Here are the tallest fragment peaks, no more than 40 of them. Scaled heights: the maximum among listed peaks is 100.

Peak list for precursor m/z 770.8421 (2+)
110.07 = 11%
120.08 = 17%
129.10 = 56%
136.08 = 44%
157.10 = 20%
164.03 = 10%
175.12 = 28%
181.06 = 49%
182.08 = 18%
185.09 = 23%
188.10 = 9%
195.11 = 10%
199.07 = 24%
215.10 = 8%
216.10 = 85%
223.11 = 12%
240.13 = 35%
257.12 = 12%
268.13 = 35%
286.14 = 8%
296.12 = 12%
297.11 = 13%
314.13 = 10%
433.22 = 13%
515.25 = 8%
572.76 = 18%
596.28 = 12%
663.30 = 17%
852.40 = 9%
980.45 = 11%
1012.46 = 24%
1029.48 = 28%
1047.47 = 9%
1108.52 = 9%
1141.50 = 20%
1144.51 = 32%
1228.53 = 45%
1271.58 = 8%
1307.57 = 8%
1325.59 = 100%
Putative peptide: SQPSETERLTDDY
Assignment confidence: 99%
PTMs: none | Mass error: +0.5 ppm | Share of listed intensity explained: 51% | Cleavages seen: 6 of 12 | From protein: Integrin alpha-3 (ITGA3, P26006) | Precursor neutral mass: 1539.670 Da | Residues whose order the peaks leave open: S1-Q2, T6-D11
Peaks accounted for: imm. Y 136.08, int. PS-CO 157.10, y1 182.08, int. PS 185.09, a2 188.10, b2-NH3 199.07, b2 216.10, b3-NH3 296.12, y2 297.11, int. PSE 314.13, y11 2+ 663.30, y8 1012.46, y9 1141.50, y10 1228.53, y11-H2O 1307.57, y11 1325.59

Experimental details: Biological source: Homo sapiens. Recorded for this sample: strain: HBLAK; material: cultured cells; genotype: empty vector control; health: benign urothelial; medium: CnT-Prime epithelial culture medium. The proteins were cleaved with trypsin. Acquisition: HCD on Q Exactive.